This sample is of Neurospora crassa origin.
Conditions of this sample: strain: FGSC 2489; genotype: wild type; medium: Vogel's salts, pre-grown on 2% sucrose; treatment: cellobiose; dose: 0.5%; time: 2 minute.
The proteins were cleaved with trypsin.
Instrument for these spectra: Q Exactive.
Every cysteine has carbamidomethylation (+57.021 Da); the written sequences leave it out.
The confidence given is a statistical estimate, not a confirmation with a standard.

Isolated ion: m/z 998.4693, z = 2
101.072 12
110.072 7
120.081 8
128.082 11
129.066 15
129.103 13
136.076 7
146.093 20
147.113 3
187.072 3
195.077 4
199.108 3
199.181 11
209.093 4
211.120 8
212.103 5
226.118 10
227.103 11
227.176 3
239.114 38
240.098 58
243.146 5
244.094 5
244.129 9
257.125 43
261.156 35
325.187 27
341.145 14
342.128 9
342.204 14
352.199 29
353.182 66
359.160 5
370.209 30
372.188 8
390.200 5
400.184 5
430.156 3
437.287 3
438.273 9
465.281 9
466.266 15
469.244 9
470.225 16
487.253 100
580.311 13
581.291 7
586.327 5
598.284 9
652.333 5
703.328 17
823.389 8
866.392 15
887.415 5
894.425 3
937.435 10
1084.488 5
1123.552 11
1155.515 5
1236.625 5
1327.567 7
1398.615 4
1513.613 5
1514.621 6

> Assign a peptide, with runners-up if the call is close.
* QQLIDAGDAFAYSEPENK - 99%

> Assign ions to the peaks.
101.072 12 a1
110.072 7 ?
120.081 8 F immonium
128.082 11 ?
129.066 15 AG internal
129.103 13 y1-H2O
136.076 7 Y immonium
146.093 20 ?
147.113 3 y1
187.072 3 DA internal
195.077 4 ?
199.108 3 EP-CO internal
199.181 11 LI-CO internal
209.093 4 EP-H2O internal
211.120 8 ?
212.103 5 ?
226.118 10 ?
227.103 11 EP internal
227.176 3 LI internal
239.114 38 b2-H2O
240.098 58 b2-NH3
243.146 5 y2-H2O
244.094 5 EN internal
244.129 9 y2-NH3
257.125 43 b2
261.156 35 y2
325.187 27 ?
341.145 14 PEN internal
342.128 9 ?
342.204 14 LID internal
352.199 29 b3-H2O
353.182 66 b3-NH3
359.160 5 ?
370.209 30 b3
372.188 8 y3-H2O
390.200 5 y3
400.184 5 ?
430.156 3 ?
437.287 3 ?
438.273 9 ?
465.281 9 b4-H2O
466.266 15 b4-NH3
469.244 9 y4-H2O
470.225 16 y4-NH3
487.253 100 y4
580.311 13 b5-H2O
581.291 7 b5-NH3
586.327 5 ?
598.284 9 y5-H2O
652.333 5 b6-NH3
703.328 17 y6
823.389 8 b8-H2O
866.392 15 y7
887.415 5 ?
894.425 3 b9-H2O
937.435 10 y8
1084.488 5 y9
1123.552 11 ?
1155.515 5 y10
1236.625 5 ?
1327.567 7 y12
1398.615 4 y13
1513.613 5 ?
1514.621 6 ?